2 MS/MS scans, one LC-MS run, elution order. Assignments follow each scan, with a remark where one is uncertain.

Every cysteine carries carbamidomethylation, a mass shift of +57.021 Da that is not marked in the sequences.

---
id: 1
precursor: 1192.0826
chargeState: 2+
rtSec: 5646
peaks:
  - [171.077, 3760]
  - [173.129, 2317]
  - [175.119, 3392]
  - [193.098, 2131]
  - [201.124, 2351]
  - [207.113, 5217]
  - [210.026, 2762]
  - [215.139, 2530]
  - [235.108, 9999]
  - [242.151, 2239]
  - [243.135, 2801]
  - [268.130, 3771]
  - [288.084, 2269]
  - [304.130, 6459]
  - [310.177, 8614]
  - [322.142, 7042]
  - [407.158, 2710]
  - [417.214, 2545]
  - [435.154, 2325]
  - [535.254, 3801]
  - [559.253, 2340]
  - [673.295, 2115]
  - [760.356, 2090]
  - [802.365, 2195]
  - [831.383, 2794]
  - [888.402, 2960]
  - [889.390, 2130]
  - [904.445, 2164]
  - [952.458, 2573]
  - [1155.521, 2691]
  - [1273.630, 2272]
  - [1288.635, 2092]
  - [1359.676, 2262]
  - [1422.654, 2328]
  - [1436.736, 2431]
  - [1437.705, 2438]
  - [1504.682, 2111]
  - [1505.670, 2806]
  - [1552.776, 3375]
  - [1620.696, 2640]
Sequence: AYSLFSYN[Deamidated]TQGRDN[Deamidated]ELLVYK, probability 40%; else AYSLFSYN[Deamidated]TQ[Deamidated]GRDNELLVYK, probability 15%
The site of the modification is ambiguous.
Precursor neutral mass: 2382.151 Da
Peak identities (first sequence): 207.113 is a2; 235.108 is b2; 304.130 is b3-H2O; 310.177 is y2; 322.142 is b3; 417.214 is b4-H2O; 1436.736 is y12; 1504.682 is b13

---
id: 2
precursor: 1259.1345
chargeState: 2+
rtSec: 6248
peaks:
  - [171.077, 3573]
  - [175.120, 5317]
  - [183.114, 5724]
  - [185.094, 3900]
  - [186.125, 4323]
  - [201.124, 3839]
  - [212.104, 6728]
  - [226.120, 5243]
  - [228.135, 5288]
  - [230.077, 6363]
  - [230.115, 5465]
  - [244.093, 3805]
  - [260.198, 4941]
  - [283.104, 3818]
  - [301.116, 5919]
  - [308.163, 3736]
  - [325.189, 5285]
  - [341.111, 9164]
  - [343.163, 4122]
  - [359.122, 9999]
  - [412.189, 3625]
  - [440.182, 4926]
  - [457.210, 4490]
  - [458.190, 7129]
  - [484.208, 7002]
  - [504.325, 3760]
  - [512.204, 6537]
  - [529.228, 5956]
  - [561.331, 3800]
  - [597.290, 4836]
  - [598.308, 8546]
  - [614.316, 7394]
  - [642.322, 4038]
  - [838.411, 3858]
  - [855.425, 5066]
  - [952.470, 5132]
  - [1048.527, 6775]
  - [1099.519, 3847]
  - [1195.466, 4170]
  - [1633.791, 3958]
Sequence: ENDVIISIN[Deamidated]GQSVVSAN[Deamidated]DVSDVIK, probability 60%; else ENDVIISINGQ[Deamidated]SVVSAN[Deamidated]DVSDVIK, probability 5%
The site of the modification is ambiguous.
Precursor neutral mass: 2516.254 Da
Peak identities (first sequence): 244.093 is b2; 260.198 is y2; 301.116 is internal-N[Deamidated]GQ; 341.111 is b3-H2O; 359.122 is b3; 440.182 is b4-H2O; 458.190 is b4; 561.331 is y5; 1048.527 is y10; 1633.791 is y16

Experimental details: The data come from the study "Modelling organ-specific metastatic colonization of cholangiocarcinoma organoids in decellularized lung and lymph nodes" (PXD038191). The sample was prepared from Homo sapiens. Conditions of this sample: material: decellularized lung tissue. Peptides were produced with trypsin as the protease. The instrument in this experiment was Orbitrap Fusion Lumos; ions were fragmented by HCD.